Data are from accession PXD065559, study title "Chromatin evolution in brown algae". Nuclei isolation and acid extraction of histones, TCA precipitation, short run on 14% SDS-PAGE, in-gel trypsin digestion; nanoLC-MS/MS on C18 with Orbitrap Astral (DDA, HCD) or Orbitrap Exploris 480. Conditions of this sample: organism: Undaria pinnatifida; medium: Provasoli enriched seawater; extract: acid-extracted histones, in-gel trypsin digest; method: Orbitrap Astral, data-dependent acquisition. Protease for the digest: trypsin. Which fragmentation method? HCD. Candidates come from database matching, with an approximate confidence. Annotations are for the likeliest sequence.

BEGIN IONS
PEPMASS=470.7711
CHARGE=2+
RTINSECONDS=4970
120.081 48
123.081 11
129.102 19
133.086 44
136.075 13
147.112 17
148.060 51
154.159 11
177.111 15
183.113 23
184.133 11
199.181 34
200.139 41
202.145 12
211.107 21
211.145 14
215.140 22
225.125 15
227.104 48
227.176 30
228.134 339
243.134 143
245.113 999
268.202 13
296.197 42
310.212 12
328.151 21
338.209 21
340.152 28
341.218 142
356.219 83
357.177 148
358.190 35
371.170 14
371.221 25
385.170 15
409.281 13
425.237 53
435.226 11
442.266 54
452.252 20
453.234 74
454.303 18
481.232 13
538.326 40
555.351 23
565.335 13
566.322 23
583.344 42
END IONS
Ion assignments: 148.060 is y1, 245.113 is y2, 228.134 is b2, 341.218 is b3, 583.344 is b5, 227.104 is y2-H2O, 211.107 is b2-NH3, 452.252 is b4-H2O, 453.234 is b4-NH3, 565.335 is b5-H2O, 566.322 is b5-NH3, 200.139 is a2, 555.351 is a5, 199.181 is IL-CO internal, 211.145 is LP internal, 215.140 is IE-CO internal, 225.125 is IE-H2O internal, 227.176 is IL internal, 243.134 is IE internal, 338.209 is IEI-H2O internal, 356.219 is IEI internal, 357.177 is NIE internal
Proposed peptide: INIEILPE
Confidence: tentative, 45%
Other possibilities: INLEILPE [tentative, 45%]
Neutral mass: 939.528 Da